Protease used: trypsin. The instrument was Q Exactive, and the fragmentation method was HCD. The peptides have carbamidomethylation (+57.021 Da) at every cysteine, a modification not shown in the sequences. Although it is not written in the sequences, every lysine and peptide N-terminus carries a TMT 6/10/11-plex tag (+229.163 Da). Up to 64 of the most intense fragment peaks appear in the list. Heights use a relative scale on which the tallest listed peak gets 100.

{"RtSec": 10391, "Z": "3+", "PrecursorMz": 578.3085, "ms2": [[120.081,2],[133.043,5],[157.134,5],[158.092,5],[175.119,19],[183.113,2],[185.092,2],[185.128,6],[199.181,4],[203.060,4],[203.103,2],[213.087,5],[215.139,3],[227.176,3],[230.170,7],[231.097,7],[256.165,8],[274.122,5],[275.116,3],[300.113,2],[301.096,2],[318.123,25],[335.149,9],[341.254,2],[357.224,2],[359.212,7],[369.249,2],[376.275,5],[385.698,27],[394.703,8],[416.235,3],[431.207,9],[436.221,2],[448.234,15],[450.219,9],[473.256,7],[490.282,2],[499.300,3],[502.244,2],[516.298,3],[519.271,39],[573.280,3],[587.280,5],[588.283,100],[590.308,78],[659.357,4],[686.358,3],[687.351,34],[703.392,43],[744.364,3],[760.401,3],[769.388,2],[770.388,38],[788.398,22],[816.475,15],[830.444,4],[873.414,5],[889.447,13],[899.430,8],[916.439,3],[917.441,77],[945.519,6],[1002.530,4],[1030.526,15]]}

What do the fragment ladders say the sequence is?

Precursor m/z = 578.3085, charge = 3+, neutral mass = 1731.904 Da.

y ladder (C-terminus first), start = water + proton (19.018):
y1 175.119: +156.101 = R
y2 335.149: +160.030 = C(+57.02)
y3 448.234: +113.085 = L/I
y4 519.271: +71.037 = A
y5 590.308: +71.037 = A
y6 703.392: +113.084 = L/I
y7 816.475: +113.083 = L/I
y8 945.519: +129.044 = E
The last y ion falls 787.39 short of MH+, which corresponds to an unresolved gap

From the N-terminus, the b series, with one proton (1.007) as its origin:
b1 359.212: +358.205 = E with the terminal +229.16
b2 416.235: +57.023 = G
b3 473.256: +57.021 = G
b4 588.283: +115.027 = D
b5 687.351: +99.068 = V
b6 788.398: +101.047 = T
b7 917.441: +129.043 = E
b8 1030.526: +113.085 = L/I

The spectrum is assigned to EGGDVTELLAALCR, calculated mass 1731.903 Da. The masses do not tell L from I, so that choice is not read from the ladders.

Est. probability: 99%
Peak assignments:
mz,ion
133.043,C(cam) immonium
157.134,int. LA-CO
158.092,y1-NH3
175.119,y1
185.128,int. LA
199.181,int. LL-CO
203.103,int. TE-CO
213.087,int. TE-H2O
227.176,int. LL
230.170,intact tag
231.097,int. TE
256.165,int. LAA
274.122,int. LC
318.123,y2-NH3
335.149,y2
359.212,b1
369.249,int. LLAA
416.235,b2
431.207,y3-NH3
448.234,y3
473.256,b3
502.244,y4-NH3
519.271,y4
573.280,y5-NH3
588.283,b4
590.308,y5
659.357,a5
687.351,b5
703.392,y6
760.401,a6
770.388,b6-H2O
788.398,b6
816.475,y7
889.447,a7
899.430,b7-H2O
917.441,b7
945.519,y8
1002.530,a8
1030.526,b8